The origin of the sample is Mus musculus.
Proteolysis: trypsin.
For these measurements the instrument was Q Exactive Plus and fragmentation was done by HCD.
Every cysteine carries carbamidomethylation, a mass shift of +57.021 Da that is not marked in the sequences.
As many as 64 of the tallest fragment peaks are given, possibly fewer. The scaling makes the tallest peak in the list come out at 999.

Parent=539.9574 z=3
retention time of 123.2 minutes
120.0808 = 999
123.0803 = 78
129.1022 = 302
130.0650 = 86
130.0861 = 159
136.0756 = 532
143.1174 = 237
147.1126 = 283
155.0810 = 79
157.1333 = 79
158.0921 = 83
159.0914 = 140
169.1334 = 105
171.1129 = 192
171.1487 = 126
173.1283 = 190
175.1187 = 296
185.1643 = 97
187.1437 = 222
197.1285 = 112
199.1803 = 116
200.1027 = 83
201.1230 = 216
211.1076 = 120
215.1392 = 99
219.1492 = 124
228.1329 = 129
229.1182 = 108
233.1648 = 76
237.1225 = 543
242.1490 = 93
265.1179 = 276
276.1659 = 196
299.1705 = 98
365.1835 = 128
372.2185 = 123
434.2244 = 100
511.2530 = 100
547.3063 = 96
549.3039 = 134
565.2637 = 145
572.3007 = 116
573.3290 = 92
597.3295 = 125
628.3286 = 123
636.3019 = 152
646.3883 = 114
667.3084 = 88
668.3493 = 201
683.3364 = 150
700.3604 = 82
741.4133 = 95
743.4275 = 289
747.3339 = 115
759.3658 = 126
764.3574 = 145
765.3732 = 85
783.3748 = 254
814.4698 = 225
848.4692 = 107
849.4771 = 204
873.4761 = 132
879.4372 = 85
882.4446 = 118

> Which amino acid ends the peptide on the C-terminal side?
Lysine, i.e. K.

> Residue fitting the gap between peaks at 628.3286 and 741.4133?
Peak-to-peak difference 113.0847; matches leucine or isoleucine (L/I), residue mass 113.0841.

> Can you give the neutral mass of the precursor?
1616.850 Da, obtained as 3 × (m/z − 1.00728).

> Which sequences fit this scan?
{"VAGAVTELIQAAEAM(+15.99)K": "99%"}

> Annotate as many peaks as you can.
129.1022: y1-H2O
130.0861: y1-NH3
143.1174: a2
147.1126: y1
171.1129: b2
228.1329: b3
299.1705: b4
365.1835: y3
565.2637: y5
572.3007: y6-CH4SO
628.3286: b7
636.3019: y6
700.3604: y7-CH4SO
741.4133: b8
747.3339: y7-NH3
764.3574: y7

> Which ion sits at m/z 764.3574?
The identity of the m/z 764.3574 peak is y7: the last 7 residues (QAAEAMK), charge 1+.